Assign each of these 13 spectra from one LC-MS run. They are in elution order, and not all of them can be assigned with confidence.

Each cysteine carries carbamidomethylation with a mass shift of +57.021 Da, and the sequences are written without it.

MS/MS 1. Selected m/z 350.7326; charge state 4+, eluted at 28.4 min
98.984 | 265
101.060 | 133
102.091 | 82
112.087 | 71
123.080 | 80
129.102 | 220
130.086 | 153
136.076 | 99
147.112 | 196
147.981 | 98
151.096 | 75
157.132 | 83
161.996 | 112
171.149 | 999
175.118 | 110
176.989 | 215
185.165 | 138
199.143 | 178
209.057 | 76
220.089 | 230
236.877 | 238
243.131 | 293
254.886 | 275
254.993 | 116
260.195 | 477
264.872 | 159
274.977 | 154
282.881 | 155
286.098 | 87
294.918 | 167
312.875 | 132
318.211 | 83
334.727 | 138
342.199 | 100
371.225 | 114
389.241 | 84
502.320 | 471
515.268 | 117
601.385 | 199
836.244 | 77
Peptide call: no reliable match

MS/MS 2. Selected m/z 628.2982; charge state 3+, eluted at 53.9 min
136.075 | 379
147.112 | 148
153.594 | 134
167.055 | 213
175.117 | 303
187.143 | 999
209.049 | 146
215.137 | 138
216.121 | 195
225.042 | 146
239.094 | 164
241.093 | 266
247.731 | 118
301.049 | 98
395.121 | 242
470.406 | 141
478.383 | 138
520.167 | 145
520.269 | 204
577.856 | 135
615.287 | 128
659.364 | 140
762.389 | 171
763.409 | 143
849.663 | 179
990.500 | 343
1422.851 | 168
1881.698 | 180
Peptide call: TLGDDYDIEVIEAHHR - very likely, 85%
Fragment annotation: 136.075 -> immonium Y, 175.117 -> y1, 187.143 -> a2, 215.137 -> b2, 520.269 -> y4, 762.389 -> y6, 990.500 -> y8

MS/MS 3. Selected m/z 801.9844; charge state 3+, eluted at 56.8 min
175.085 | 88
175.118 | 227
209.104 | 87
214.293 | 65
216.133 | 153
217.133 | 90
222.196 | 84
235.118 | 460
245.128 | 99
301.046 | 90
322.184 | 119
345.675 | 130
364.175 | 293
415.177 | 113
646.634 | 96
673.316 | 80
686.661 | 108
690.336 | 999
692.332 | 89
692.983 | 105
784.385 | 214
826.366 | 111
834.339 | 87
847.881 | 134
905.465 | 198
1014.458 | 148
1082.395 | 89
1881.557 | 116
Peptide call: no confident match

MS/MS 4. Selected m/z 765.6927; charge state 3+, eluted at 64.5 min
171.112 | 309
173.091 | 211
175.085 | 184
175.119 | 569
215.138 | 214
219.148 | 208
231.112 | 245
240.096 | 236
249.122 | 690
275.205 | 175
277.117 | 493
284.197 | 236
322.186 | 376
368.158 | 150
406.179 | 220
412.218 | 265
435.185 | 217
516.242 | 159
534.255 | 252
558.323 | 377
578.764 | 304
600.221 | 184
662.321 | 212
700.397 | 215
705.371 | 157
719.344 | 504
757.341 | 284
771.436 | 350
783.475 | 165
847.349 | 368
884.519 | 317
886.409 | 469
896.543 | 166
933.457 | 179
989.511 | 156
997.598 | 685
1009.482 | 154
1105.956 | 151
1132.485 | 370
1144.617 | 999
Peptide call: none found
A peptide near this m/z would explain some peaks: TAFDVILAAAPADKK/2 at m/z 765.92, with 173.091 -> b2, 435.185 -> b4, 534.255 -> b5, 558.323 -> y5, 700.397 -> y7, 771.436 -> y8, 884.519 -> y9, 997.598 -> y10

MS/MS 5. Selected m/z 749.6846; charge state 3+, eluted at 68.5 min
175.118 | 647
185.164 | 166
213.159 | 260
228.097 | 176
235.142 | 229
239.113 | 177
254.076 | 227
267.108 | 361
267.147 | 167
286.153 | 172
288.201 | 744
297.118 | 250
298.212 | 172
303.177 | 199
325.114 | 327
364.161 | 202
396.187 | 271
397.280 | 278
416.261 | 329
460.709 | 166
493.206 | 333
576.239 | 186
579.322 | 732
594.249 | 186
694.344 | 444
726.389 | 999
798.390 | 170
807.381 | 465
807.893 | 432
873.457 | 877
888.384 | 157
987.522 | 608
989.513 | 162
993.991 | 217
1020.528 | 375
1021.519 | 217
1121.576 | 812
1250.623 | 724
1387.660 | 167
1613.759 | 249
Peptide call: unknown

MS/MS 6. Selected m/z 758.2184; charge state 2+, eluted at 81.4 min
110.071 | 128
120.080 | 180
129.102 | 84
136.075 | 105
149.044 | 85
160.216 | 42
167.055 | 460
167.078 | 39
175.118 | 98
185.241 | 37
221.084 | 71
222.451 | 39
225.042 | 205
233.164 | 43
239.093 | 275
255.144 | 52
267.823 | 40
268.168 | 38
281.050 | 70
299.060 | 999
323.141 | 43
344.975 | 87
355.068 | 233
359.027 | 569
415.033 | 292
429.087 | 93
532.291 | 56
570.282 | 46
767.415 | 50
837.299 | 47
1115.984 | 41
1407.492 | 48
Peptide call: unidentified

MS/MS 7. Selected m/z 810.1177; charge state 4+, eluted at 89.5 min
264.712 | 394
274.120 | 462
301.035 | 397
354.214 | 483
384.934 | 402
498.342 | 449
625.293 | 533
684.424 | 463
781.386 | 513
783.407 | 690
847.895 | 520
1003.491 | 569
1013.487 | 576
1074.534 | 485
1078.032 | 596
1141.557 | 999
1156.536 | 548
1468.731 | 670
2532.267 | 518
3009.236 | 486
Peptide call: unassigned

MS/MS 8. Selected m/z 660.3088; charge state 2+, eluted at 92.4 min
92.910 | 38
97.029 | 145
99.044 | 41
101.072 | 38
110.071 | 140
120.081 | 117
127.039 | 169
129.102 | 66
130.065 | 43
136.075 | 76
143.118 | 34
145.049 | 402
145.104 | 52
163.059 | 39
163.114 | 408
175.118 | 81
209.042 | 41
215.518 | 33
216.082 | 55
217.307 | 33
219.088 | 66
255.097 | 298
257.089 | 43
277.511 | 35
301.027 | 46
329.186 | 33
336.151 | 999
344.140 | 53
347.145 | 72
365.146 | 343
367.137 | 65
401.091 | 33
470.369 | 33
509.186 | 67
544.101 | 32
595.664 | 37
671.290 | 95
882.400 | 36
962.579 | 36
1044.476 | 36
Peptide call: unidentified

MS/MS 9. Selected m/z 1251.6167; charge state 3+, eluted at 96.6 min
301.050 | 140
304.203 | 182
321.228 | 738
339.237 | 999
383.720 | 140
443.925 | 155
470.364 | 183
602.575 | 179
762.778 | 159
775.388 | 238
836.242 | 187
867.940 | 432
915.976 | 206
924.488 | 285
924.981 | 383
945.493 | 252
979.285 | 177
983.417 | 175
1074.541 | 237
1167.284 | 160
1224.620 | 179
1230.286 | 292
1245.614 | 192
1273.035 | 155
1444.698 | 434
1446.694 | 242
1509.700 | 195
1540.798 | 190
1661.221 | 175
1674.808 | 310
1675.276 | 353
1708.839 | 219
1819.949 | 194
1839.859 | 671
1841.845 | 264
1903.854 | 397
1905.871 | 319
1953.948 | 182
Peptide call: unassigned

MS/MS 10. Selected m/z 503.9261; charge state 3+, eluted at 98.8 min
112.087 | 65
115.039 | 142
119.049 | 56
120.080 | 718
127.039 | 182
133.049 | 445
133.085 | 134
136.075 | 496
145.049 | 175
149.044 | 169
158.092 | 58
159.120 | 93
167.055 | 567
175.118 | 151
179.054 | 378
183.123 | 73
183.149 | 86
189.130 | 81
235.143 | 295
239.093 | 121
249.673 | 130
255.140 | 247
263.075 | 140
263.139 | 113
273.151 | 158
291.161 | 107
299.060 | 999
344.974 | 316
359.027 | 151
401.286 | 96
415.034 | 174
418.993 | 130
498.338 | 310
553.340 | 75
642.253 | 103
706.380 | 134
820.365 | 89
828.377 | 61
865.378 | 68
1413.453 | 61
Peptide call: unknown

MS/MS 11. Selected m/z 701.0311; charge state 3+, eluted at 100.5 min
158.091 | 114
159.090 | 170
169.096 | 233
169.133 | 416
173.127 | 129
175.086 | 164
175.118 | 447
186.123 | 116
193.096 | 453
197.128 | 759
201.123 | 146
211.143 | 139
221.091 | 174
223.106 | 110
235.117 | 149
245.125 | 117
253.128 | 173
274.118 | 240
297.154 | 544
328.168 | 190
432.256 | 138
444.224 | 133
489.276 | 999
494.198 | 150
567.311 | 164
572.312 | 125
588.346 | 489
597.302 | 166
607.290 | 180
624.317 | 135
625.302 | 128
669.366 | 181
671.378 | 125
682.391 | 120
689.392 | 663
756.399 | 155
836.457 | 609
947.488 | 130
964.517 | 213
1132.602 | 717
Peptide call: no reliable match

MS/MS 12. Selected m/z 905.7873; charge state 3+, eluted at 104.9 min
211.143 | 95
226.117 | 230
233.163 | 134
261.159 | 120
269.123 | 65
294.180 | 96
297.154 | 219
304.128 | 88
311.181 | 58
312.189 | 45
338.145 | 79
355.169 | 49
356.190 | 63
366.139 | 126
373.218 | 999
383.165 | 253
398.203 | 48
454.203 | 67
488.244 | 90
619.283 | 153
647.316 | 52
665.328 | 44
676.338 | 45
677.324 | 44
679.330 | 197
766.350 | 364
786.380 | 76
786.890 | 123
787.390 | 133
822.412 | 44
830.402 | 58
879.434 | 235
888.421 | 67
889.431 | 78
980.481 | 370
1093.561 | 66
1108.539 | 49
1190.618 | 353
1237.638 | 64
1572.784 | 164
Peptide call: FSLGKDFFGRPYDRLSPSADQSPK - long shot, 25%; else MPEHDLEKLLGGFAADTLTSEERR - long shot, 5%
Different peptides fit this precursor.
Fragment annotation (best match): 398.203 -> b7^2

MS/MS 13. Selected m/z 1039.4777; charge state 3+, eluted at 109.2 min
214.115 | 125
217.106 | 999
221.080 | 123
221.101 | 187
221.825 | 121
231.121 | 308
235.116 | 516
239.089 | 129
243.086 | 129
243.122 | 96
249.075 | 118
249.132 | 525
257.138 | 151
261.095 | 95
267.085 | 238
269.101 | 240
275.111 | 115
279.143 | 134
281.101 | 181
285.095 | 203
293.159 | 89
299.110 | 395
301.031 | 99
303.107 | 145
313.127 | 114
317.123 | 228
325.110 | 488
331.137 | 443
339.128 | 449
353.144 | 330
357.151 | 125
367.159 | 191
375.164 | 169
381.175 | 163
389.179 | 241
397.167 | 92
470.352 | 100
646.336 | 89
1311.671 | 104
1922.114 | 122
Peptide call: unidentified

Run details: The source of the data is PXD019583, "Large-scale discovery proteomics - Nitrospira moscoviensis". The sample was obtained from Nitrospira moscoviensis. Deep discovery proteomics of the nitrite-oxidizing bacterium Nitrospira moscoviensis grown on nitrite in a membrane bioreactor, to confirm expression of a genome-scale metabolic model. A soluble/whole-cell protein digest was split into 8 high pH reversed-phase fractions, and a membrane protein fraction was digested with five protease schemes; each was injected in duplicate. Sample details: run type: fraction series; strain: M-1; genome: NZ_CP011801.1; material: cells; medium: NOB mineral salts medium with nitrite; setting: membrane bioreactor, steady state; extract: soluble protein fraction, high pH reversed-phase fractionated; fraction: high pH fraction 8. Protease for the digest: trypsin. Instrument used: Q Exactive.